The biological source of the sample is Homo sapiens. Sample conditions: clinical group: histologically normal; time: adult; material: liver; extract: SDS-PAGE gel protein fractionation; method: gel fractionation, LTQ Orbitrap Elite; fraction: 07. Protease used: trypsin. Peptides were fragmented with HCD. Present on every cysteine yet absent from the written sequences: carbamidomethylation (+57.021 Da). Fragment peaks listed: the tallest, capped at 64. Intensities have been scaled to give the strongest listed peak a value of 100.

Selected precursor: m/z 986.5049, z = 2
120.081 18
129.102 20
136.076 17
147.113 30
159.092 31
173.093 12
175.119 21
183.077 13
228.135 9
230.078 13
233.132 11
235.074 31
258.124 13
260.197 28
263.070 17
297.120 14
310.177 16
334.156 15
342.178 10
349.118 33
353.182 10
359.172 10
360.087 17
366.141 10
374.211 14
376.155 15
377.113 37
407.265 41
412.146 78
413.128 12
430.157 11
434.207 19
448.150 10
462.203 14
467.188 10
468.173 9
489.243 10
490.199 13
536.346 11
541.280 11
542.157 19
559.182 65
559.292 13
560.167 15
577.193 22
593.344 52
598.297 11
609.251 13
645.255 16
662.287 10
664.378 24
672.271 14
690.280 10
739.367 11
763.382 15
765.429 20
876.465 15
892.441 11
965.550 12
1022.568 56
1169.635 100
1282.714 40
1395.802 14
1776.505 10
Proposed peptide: EANDM[Oxidation]LIFGSLTAWFLK
Certainty: 90%
Mods: oxidation on M5; Formula: C92H138N20O26S; Backbone bonds with an ion: 12 of 16; Protein match: Glycogen [starch] synthase, liver (GYS2, P54840); Organism: Homo sapiens; Observed mass: 1970.995 Da
Fragment matches: {"y1": 147.113, "y2": 260.197, "y3": 407.265, "y4": 593.344, "y5": 664.378, "y6": 765.429, "y8": 965.550, "y9": 1022.568, "y10": 1169.635, "y11": 1282.714, "y12": 1395.802, "b4": 430.157, "b5": 577.193, "b6": 690.280, "y1-H2O": 129.102, "b2-H2O": 183.077, "b3-H2O": 297.120, "b4-H2O": 412.146, "b4-NH3": 413.128, "b5-H2O": 559.182, "b5-NH3": 560.167, "b6-H2O": 672.271, "b7-CH4SO": 739.367, "a2": 173.093, "int ND": 230.078, "int DM[Oxidation]-CO": 235.074, "int AW": 258.124, "int DM[Oxidation]": 263.070, "int WF": 334.156, "int TAW": 359.172, "int M[Oxidation]LI": 374.211, "int DM[Oxidation]L": 376.155, "int NDM[Oxidation]": 377.113, "int ANDM[Oxidation]": 448.150, "int NDM[Oxidation]L": 490.199, "imm(F)": 120.081, "imm(W)": 159.092}